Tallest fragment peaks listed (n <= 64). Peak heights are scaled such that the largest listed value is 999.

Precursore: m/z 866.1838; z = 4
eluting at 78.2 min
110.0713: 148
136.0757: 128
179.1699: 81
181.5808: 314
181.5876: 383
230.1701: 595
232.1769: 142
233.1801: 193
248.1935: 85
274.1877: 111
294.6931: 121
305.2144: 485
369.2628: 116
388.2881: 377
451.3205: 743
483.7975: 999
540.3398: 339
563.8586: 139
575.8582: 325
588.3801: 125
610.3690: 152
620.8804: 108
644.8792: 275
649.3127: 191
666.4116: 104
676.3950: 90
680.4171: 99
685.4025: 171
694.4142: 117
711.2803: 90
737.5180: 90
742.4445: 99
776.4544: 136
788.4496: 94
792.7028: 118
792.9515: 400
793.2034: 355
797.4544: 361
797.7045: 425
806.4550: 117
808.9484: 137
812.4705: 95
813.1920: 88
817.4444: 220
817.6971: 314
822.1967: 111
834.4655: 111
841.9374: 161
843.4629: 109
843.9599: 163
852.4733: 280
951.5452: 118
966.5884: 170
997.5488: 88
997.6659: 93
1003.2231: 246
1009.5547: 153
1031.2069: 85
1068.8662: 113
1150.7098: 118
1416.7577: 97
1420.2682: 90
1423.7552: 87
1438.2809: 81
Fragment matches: 451.3205 -> y1; 997.6659 -> y3; 563.8586 -> y4++; 620.8804 -> y5++; 685.4025 -> y6++; 737.5180 -> b1; 369.2628 -> b1++; 966.5884 -> b3; 483.7975 -> b3++; 540.3398 -> b4++; 1150.7098 -> b5; 575.8582 -> b5++; 676.3950 -> y6-H2O++; 776.4544 -> y8-H3PO4++; 610.3690 -> b6-H3PO4++; 305.2144 -> cleaved tag
Putative peptide: [TMTpro]-K[TMTpro]NDLAS[Phospho]S[Phospho]VNDS[Phospho]IENENK[TMTpro]K[TMTpro] - 0.98
Modifications: a TMTpro tag on the N-terminus, a TMTpro tag on K1, phosphorylation on S6, phosphorylation on S7, phosphorylation on S11, a TMTpro tag on K17 and a TMTpro tag on K18 | Elemental formula: C113[13C]28H240N29[15N]8O55P3 | Theoretical neutral mass: 3460.7036 Da | Error: +0.7 ppm | Explained intensity: 33% | Backbone bonds with an ion: 9 of 17 | Protein match: Tripartite motif protein, putative (PF3D7_1307900, Q8IEN6) | Protein positions: 34-51 | Order not fixed by the main ion series: N2-D3, S6-I12, N16-K17

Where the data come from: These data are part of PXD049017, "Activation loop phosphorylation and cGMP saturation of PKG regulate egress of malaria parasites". The sample was prepared from Plasmodium falciparum 3D7. The sample: strain: 3D7; material: schizonts; treatment: compound 2 for 2 h then washout for 15 min; extract: phosphopeptides (SMOAC TiO2 and Fe-NTA), high pH reversed-phase fraction; tmt mix: PKG-GFP control, pkg T695A and pkg T695E lines (rapamycin treated), 3 biological x 2 technical replicates; fraction: 4. Proteins were cut into peptides with trypsin. Spectra were acquired by HCD fragmentation; the instrument was Orbitrap Eclipse.